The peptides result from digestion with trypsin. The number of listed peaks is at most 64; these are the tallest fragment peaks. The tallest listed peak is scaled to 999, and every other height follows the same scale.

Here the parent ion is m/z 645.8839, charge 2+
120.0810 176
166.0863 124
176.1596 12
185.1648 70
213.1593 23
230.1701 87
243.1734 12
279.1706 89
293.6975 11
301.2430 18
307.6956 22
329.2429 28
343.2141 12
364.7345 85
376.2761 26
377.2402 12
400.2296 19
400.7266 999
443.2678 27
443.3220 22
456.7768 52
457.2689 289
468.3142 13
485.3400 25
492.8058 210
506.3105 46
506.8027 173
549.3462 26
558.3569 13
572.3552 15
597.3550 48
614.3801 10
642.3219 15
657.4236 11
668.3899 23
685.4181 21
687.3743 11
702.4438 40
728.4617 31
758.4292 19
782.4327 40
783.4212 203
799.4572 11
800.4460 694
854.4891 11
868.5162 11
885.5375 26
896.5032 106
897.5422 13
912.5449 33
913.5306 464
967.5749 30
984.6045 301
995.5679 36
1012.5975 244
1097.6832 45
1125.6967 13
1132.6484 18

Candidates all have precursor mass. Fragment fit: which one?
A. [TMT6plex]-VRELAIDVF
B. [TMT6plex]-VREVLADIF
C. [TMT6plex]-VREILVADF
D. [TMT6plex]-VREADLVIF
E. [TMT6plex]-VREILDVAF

[TMT6plex]-VREADLVIF, choice D.

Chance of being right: 99%
Matched peaks:
166.0863: y(1)
279.1706: y(2)
485.3400: b(2)
614.3801: b(3)
685.4181: b(4)
343.2141: b(4)(2+)
800.4460: b(5)
400.7266: b(5)(2+)
913.5306: b(6)
457.2689: b(6)(2+)
1012.5975: b(7)
506.8027: b(7)(2+)
468.3142: b(2)-NH3
597.3550: b(3)-NH3
668.3899: b(4)-NH3
782.4327: b(5)-H2O
783.4212: b(5)-NH3
896.5032: b(6)-NH3
995.5679: b(7)-NH3
301.2430: a(1)
657.4236: a(4)
885.5375: a(6)
984.6045: a(7)
185.1648: internal LV-CO
213.1593: internal LV
120.0810: imm(F)
230.1701: tag ion